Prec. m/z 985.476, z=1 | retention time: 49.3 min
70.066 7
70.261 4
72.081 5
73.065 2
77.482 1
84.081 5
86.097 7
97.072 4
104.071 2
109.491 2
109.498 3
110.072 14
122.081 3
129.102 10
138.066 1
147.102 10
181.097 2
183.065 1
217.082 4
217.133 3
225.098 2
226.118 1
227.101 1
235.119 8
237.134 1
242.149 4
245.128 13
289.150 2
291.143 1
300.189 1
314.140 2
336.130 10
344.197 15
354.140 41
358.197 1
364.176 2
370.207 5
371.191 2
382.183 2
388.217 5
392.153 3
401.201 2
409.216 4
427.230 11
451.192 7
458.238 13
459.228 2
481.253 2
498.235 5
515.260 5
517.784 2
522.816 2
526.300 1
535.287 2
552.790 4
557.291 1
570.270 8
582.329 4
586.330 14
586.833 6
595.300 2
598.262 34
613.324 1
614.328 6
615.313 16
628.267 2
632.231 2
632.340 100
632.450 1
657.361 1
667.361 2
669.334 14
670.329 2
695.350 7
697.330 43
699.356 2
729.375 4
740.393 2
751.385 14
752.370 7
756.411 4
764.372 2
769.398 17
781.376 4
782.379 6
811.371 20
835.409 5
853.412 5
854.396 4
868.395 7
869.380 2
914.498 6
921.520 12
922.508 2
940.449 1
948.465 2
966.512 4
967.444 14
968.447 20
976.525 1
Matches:
#1 SEHPFVNGV (99%)
PTMs: none
Molecular formula: C44H64N12O14
Matched intensity: 62%
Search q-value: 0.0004
Protein match: Cerebellar degeneration-related protein 2 (CDR2, Q01850)
Location: 263-271
Organism: Homo sapiens
Order taken from the database: S1-E2
Fragment ions:
- Imm-P, 70.066
- Imm-V, 72.081
- Imm-H, 110.072
- b2, 217.082
- int(PF-CO), 217.133
- int(HP), 235.119
- int(PF), 245.128
- y3, 289.150
- int(PFV), 344.197
- b3, 354.140
- y4-H2O, 370.207
- y4-NH3, 371.191
- y4, 388.217
- b4, 451.192
- int(PFVN), 458.238
- int(HPFV), 481.253
- int(PFVNG), 515.260
- y5, 535.287
- a5, 570.270
- b5, 598.262
- y6-NH3, 615.313
- y6, 632.340
- a6, 669.334
- b6, 697.330
- y7-NH3, 752.370
- y7, 769.398
- b7, 811.371
- b8, 868.395
- precursor-NH3, 968.447

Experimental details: Taxon: Homo sapiens. The sample: strain: HMy2.C1R transfected with HLA-B*40:02; material: B lymphoblastoid cells; extract: HLA class I-bound peptides (W6/32 immunoaffinity, acid elution). Sample preparation did not include digestion with a protease. Data were collected with HCD fragmentation on Q Exactive.